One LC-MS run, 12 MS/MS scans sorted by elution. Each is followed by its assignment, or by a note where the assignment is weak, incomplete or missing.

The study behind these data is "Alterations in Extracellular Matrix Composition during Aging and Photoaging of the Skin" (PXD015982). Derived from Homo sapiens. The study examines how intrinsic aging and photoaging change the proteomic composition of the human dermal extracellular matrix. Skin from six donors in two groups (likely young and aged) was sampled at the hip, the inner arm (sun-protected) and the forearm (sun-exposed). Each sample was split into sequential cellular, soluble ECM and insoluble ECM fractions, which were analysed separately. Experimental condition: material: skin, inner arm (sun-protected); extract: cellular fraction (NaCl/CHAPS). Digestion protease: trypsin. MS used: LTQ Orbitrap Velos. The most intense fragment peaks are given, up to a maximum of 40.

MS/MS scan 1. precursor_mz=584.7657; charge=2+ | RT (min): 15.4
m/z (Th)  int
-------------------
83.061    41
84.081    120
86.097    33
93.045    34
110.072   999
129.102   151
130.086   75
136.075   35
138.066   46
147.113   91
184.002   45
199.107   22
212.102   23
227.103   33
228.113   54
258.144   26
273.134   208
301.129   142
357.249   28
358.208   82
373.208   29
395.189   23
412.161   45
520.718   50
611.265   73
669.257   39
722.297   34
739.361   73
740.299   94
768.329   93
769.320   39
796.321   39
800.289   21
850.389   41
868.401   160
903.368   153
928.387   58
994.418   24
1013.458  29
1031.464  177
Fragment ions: imm. K-NH3 84.081; imm. H 110.072; y1-H2O 129.102; y1-NH3 130.086; imm. Y 136.075; y1 147.113; internal PE-CO 199.107; internal PE 227.103; y2-H2O 258.144; a2 273.134; b2 301.129; y3 373.208; a7 768.329; b7 796.321; y8-H2O 850.389; y8 868.401; y9-H2O 1013.458; y9 1031.464
Top candidate: HYEGSTVPEK and a sodium ion in place of a proton (+21.982 Da), position not fixed by the fragments
Est. probability: 40%
Alternative assignments: none of these [60%]

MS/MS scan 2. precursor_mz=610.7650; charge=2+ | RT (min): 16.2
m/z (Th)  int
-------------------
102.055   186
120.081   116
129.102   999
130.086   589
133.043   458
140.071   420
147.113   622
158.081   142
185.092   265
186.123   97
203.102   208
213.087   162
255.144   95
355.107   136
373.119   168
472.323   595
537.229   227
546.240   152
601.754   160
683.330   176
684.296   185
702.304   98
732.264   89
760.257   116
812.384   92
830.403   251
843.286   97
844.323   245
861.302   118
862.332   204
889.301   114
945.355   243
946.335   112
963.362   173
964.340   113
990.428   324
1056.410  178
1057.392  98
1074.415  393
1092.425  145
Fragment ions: a1 102.055; imm. F 120.081; y1-H2O 129.102; y1-NH3 130.086; imm. C(cam) 133.043; y1 147.113; internal GK 186.123; a2 203.102; b2-H2O 213.087; b3-H2O 373.119; y9^2+ 546.240; precursor-H2O^2+ 601.754; y6 683.330; a6 732.264; b6 760.257; y7-H2O 812.384; y7 830.403; a7 861.302; b7 889.301; y8 990.428; b9-H2O 1056.410; b9-NH3 1057.392; b9 1074.415
Top candidate: ETC[+57.0215]FAEEGKK plus a sodium ion in place of a proton (+21.982 Da), site not determined
Est. probability: 90%

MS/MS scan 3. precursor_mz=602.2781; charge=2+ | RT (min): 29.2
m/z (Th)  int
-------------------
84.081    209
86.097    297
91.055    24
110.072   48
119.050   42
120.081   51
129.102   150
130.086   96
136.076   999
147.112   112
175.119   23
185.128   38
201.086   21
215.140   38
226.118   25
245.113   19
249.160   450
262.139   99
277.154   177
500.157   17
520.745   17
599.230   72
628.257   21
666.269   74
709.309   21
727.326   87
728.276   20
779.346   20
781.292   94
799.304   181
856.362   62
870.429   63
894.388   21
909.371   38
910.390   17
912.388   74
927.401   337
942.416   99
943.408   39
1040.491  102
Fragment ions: imm. K-NH3 84.081; imm. L/I 86.097; y1-H2O 129.102; y1-NH3 130.086; imm. Y 136.076; y1 147.112; internal LA 185.128; internal AE 201.086; y2-NH3 245.113; a2 249.160; y2 262.139; b2 277.154; y10^2+ 520.745; y6 628.257; y7-H2O 709.309; y7 727.326; y8 856.362; y9 927.401; b9 942.416; y10 1040.491
Top candidate: YLAEVATGDDK plus a sodium ion in place of a proton (+21.982 Da), site not determined
Est. probability: 90%

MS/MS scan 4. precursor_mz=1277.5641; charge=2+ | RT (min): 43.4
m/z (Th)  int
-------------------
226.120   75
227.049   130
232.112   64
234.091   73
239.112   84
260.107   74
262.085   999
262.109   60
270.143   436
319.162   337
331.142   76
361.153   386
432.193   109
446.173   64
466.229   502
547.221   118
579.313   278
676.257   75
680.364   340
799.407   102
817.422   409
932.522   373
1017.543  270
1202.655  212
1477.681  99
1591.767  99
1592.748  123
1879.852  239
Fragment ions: internal C[+57.0215]V-CO 232.112; a2 234.091; internal HT 239.112; internal C[+57.0215]V 260.107; b2 262.085; y3 319.162; internal C[+57.0215]VA 331.142; b3 361.153; b4 432.193; internal C[+57.0215]VAD 446.173; y4 466.229; b5 547.221; y5 579.313; b6 676.257; y6 680.364; y7-H2O 799.407; y7 817.422; y9 1017.543; y10 1202.655; y12 1477.681; y13 1591.767
Top candidate: TC[+57.0215]VADESAENC[+57.0215]DK[+57.0215]SLHTLFGDK
Est. probability: 75%
Alternative assignments: none of these [25%]

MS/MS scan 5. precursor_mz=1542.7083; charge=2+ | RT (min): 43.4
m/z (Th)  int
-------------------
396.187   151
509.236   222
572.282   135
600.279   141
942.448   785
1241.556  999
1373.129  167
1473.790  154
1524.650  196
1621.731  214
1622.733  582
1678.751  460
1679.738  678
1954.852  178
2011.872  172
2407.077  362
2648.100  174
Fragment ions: internal P[+15.9949]GPQ 396.187; internal P[+15.9949]GPP[+15.9949]GA 509.236; internal P[+15.9949]GPQGF 600.279; y10 942.448; y13 1241.556; y17 1621.731; y18 1678.751
Top candidate: GLP[+15.9949]GPP[+15.9949]GAP[+15.9949]GPQGFQGPPGEP[+15.9949]GEPGASGPM[+15.9949]GPR
Est. probability: 20%
Alternative assignments: GLP[+15.9949]GP[+15.9949]P[+15.9949]GAPGPQGFQGPPGEP[+15.9949]GEP[+15.9949]GASGPMGPR [10%]; none of these [70%]
Same sequence; the site is what is uncertain.

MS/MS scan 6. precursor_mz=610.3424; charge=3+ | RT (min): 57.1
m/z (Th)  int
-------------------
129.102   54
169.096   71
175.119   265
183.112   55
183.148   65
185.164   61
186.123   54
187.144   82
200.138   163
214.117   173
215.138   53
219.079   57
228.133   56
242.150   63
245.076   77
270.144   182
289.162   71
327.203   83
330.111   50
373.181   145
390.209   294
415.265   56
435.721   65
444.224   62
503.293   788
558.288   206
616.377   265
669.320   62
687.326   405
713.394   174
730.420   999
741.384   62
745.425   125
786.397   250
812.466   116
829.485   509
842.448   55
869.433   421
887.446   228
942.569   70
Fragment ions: y1 175.119; internal VN-CO 186.123; internal TI-CO 187.144; internal NI-CO 200.138; internal VN 214.117; internal TI 215.138; internal NI 228.133; internal DE 245.076; b2-NH3 270.144; y2 289.162; internal IVN 327.203; y3-NH3 373.181; y3 390.209; b8^2+ 444.224; y4 503.293; b5 558.288; y5 616.377; b6-H2O 669.320; b6 687.326; y6-NH3 713.394; y6 730.420; b7 786.397; y7-NH3 812.466; y7 829.485; b8-H2O 869.433; b8 887.446; y8 942.569
Top candidate: TK[+57.0215]GVDEVTIVNILTNR
Est. probability: 55%
Alternative assignments: [+57.0215]-TKGVDEVTIVNILTNR [20%]; none of these [25%]
Same sequence; the site is what is uncertain.

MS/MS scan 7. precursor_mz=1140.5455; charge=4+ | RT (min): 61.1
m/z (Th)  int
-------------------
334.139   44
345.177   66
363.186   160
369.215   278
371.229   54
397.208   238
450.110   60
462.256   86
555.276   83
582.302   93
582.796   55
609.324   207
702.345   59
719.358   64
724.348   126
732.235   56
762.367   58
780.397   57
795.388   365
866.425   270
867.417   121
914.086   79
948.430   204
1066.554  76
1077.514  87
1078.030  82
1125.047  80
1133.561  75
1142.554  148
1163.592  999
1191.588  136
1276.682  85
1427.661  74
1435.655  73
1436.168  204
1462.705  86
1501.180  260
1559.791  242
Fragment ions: internal ADF 334.139; y3-H2O 345.177; y3 363.186; internal PSLA 369.215; b3 371.229; internal PADL 397.208; internal EC[+57.0215]C[+57.0215] 450.110; y4 462.256; internal PSLAAD 555.276; y11^2+ 582.302; y5 609.324; y6 724.348; y15^2+ 780.397; y7 795.388; y8 866.425; b22^3+ 914.086; b7 948.430; y10 1066.554; b17^2+ 1077.514; y11 1163.592; b19^2+ 1191.588; y12 1276.682; y26-NH3^2+ 1435.655; y26-NH3^2+ isotope 1436.168; y15 1559.791
Top candidate: LKEC[+57.0215]C[+57.0215]EKPLLEK[+57.0215]SHC[+57.0215]IAEVENDEMPADLPSLAADFVESK
Est. probability: 25%
Alternative assignments: LKEC[+57.0215]C[+57.0215]EKPLLEKSH[+57.0215]C[+57.0215]IAEVENDEMPADLPSLAADFVESK [5%]; none of these [70%]
Same sequence; the site is what is uncertain.

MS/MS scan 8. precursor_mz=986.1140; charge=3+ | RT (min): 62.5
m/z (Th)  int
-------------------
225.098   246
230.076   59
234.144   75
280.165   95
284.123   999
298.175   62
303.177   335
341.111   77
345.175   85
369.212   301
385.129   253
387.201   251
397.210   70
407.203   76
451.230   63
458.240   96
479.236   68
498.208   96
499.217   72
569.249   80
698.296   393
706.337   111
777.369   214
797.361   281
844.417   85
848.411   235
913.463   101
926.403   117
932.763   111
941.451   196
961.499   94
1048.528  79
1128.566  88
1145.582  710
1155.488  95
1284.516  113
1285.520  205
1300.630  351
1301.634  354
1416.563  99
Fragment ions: b2 225.098; internal ND 230.076; y2 234.144; internal LPS-H2O 280.165; internal PAD 284.123; internal LPS 298.175; y3-H2O 345.175; internal PSLA 369.212; b3 385.129; internal PADL 397.210; b4 498.208; b5 569.249; b6 698.296; y6 706.337; y7 777.369; b7 797.361; y8 848.411; b8 926.403; y9 961.499; y10 1048.528; y11-NH3 1128.566; y11 1145.582; b10 1155.488; b11 1284.516
Top candidate: SHC[+57.0215]IAEVENDEMPADLPSLAAD[-18.0106]FVESK
Est. probability: 55%
Alternative assignments: SHC[+57.0215]IAEVENDEMPADLPSLAADFVE[-18.0106]SK [30%]; none of these [15%]
Same sequence; the site is what is uncertain.

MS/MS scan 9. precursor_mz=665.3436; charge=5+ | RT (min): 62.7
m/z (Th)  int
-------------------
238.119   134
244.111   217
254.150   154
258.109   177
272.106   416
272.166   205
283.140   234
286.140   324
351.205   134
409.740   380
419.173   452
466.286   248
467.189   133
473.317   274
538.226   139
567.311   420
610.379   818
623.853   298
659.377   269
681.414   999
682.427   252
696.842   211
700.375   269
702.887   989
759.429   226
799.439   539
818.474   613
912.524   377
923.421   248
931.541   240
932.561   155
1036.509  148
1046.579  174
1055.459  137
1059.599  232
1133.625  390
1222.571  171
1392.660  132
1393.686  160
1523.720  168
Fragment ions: internal ADA 258.109; internal PNA 283.140; b3 286.140; y6^2+ 409.740; y7^2+ 466.286; internal HVDD 467.189; y3 473.317; y9^2+ 567.311; y4 610.379; y10^2+ 623.853; y11^2+ 659.377; y5 681.414; b14^2+ 696.842; y12^2+ 702.887; y13^2+ 759.429; y6 818.474; y8 1046.579; y9 1133.625; b14 1392.660; b15 1523.720
Top candidate: VADALTNAVAHVDDMPNALSALSDLHAHK[+57.0215]LR
Est. probability: 35%
Alternative assignments: none of these [65%]

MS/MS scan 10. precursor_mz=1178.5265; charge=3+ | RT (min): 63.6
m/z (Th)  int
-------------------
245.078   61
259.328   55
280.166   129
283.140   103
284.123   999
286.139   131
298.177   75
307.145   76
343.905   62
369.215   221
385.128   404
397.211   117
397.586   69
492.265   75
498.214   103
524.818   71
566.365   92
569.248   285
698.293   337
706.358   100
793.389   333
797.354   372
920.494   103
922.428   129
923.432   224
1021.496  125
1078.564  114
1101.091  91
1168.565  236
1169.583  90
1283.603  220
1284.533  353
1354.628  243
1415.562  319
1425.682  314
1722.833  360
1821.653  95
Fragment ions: internal DE 245.078; internal LPS-H2O 280.166; internal PAD 284.123; internal LPS 298.177; y2 307.145; internal PSLA 369.215; b3 385.128; internal PADL 397.211; b4 498.214; b5 569.248; b6 698.293; y5 706.358; y6 793.389; b7 797.354; y7 922.428; y8 1021.496; y9 1168.565; y10 1283.603; b11 1284.533; y11 1354.628; b12 1415.562; y12 1425.682; y15 1722.833
Top candidate: SHC[+57.0215]IAEVENDEMPADLPSLAADFVESK[+57.0215]DVC[+57.0215]K
Est. probability: 35%
Alternative assignments: none of these [65%]

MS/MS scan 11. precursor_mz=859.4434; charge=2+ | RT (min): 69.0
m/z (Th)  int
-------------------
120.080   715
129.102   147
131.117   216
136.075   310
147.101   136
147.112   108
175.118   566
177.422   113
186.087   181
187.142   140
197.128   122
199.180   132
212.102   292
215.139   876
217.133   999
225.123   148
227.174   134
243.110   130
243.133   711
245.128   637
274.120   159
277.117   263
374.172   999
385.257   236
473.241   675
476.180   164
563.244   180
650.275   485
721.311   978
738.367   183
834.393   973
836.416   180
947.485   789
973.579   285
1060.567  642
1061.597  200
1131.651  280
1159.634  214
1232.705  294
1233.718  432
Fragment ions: imm. F 120.080; y1-H2O 129.102; y1 147.112; b2 186.087; internal PFE 374.172; internal PFEV 473.241; y5 563.244; y6 650.275; y7 721.311; y8 834.393; y9 947.485; y10 1060.567; y11 1159.634
Top candidate: GQPFEVLIIASD[-18.0106]DGFK
Est. probability: 45%
Alternative assignments: GQPFEVLIIASDD[-18.0106]GFK [45%]; none of these [10%]
Same sequence; the site is what is uncertain.

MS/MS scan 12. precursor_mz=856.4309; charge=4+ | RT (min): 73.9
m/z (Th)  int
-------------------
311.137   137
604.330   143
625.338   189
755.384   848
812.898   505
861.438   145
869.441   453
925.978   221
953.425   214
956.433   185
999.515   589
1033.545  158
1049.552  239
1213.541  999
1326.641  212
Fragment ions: b6 625.338; y14^2+ 755.384; y15^2+ 812.898; y24^3+ 861.438; y16^2+ 869.441; y17^2+ 925.978; b9 956.433; y18^2+ 999.515; y9-NH3 1033.545; b12 1213.541; b13 1326.641
Top candidate: YPPPAVESDAADIVFLIDSSEGVRPD[-18.0106]GFAHIR
Est. probability: 20%
Alternative assignments: YPPPAVESDAADIVFLIDS[-18.0106]SEGVRPDGFAHIR [5%]; YPPPAVESDAADIVFLIDSS[-18.0106]EGVRPDGFAHIR [5%]; none of these [70%]
Same sequence; the site is what is uncertain.